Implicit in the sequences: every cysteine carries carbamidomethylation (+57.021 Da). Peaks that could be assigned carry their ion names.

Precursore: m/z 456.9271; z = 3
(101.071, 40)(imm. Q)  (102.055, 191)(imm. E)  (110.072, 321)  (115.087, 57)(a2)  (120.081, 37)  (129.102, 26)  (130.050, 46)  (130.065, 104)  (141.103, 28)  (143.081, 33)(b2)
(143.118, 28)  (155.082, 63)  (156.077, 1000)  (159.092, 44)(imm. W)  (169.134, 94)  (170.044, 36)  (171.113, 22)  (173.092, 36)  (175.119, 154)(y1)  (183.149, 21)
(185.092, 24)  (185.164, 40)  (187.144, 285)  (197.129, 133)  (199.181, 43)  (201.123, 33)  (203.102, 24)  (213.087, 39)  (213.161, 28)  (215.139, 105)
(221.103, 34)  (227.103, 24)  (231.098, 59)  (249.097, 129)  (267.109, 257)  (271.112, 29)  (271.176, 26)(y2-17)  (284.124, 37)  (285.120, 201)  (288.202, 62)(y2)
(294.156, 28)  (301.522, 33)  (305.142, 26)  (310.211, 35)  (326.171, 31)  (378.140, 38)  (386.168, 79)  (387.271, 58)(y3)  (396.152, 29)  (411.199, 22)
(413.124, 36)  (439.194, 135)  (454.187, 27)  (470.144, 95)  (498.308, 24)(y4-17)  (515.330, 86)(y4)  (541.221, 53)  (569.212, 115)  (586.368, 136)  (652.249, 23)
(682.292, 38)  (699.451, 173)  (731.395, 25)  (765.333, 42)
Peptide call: AAPVLWSEQVLR
Estimated confidence: 90%
Modified residues: none | Explained intensity: 14% | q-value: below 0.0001 | Measured neutral mass: 1367.759 Da | Residues whose order the peaks leave open: P3-E8

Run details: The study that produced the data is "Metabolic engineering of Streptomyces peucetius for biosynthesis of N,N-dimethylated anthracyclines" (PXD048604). The analysed material came from Streptomyces peucetius subsp. caesius. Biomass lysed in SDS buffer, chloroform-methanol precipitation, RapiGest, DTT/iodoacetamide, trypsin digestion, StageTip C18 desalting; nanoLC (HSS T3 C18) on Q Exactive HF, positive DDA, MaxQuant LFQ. Digestion was done with trypsin. The peptide ions were fragmented by HCD; the mass spectrometer was Q Exactive HF.